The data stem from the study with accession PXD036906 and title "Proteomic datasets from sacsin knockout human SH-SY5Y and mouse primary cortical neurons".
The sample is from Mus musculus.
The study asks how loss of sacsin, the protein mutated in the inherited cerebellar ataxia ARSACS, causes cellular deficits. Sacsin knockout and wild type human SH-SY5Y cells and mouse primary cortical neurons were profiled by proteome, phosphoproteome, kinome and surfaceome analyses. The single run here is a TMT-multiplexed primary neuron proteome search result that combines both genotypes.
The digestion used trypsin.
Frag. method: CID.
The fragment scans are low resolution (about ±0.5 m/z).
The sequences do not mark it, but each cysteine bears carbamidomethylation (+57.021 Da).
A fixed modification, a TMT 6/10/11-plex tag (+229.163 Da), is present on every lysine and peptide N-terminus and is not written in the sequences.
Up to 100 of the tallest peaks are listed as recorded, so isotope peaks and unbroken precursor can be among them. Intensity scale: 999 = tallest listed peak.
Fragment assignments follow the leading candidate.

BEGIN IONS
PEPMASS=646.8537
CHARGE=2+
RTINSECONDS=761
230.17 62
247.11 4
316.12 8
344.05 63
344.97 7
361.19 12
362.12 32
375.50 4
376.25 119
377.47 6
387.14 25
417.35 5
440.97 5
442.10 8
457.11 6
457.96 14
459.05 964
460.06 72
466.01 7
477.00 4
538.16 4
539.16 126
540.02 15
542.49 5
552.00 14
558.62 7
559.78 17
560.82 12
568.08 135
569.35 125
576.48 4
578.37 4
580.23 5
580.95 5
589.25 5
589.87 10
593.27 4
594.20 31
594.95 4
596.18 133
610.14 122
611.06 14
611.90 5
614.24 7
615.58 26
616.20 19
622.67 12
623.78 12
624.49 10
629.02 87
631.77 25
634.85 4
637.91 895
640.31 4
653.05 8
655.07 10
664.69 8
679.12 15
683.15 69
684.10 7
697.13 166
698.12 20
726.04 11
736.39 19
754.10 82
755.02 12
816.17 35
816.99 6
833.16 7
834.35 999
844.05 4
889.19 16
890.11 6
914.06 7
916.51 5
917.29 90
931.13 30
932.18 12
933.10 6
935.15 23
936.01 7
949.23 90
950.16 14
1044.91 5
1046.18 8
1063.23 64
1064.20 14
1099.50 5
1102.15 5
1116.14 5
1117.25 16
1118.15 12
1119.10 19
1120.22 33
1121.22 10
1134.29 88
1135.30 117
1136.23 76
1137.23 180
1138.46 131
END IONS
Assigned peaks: 376.25 -> y_1, 539.16 -> y_2, 610.14 -> y_3, 697.13 -> y_4, 834.35 -> y_5, 949.23 -> y_6, 344.05 -> b_1, 459.05 -> b_2, 596.18 -> b_3, 683.15 -> b_4, 754.10 -> b_5, 917.29 -> b_6, 816.17 -> y_5-H2O, 568.08 -> a_3, 637.91 -> precursor-H2O++, 460.06 -> b_2 isotope, 540.02 -> y_2 isotope, 611.06 -> y_3 isotope, 684.10 -> b_4 isotope, 698.12 -> y_4 isotope, 755.02 -> b_5 isotope, 816.99 -> y_5-H2O isotope, 950.16 -> y_6 isotope
Best match: NDHSAYK, 0.99
Modifications: only the fixed ones
Formula: C51[13C]8H91N13[15N]2O17
Theoretical neutral mass: 1291.6926 Da
Bonds covered: 6 of 6
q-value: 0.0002
Order not fixed by the main ion series: none